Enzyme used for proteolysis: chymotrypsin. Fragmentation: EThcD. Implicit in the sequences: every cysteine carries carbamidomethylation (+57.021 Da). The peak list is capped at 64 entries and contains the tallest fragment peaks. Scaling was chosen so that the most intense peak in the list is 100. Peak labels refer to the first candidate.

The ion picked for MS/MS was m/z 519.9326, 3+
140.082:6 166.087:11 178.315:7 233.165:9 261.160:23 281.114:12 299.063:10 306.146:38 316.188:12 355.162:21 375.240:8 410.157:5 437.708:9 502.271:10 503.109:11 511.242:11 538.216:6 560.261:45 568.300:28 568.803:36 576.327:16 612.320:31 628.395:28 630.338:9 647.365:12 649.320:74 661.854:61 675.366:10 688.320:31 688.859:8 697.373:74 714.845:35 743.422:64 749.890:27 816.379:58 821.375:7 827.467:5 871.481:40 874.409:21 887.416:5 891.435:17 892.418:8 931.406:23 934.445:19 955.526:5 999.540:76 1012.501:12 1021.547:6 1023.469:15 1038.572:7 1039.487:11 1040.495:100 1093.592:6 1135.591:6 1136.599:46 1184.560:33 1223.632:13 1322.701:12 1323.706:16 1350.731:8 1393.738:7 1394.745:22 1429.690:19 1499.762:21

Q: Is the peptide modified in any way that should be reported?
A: The answer is no.

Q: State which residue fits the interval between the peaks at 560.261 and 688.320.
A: The two peaks differ by 128.059; this matches glutamine (Q), residue mass 128.059.

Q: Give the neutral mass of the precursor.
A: First m/z − 1.00728, then × 3: 1556.776 Da.

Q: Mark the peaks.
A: 233.165 = a2, 261.160 = b2, 375.240 = c3, 560.261 = z5, 568.803 = c9++, 612.320 = c10++, 628.395 = c5, 649.320 = y11++, 661.854 = c11++, 688.320 = z6, 688.859 = b12++, 697.373 = c12++, 714.845 = z12++, 743.422 = c6, 816.379 = z7, 871.481 = c7, 931.406 = z8, 999.540 = c8, 1135.591 = c9-H, 1136.599 = c9, 1184.560 = z10, 1223.632 = c10, 1322.701 = c11, 1323.706 = c11 isotope, 1393.738 = c12, 1429.690 = z12+H

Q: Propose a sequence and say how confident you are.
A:
#1 LFPRPDQQHSVAY [almost certain]

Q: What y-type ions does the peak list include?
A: y11.

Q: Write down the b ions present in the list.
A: b2 and b12.

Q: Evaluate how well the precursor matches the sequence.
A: Calc. m/z 519.9318, error +1.5 ppm.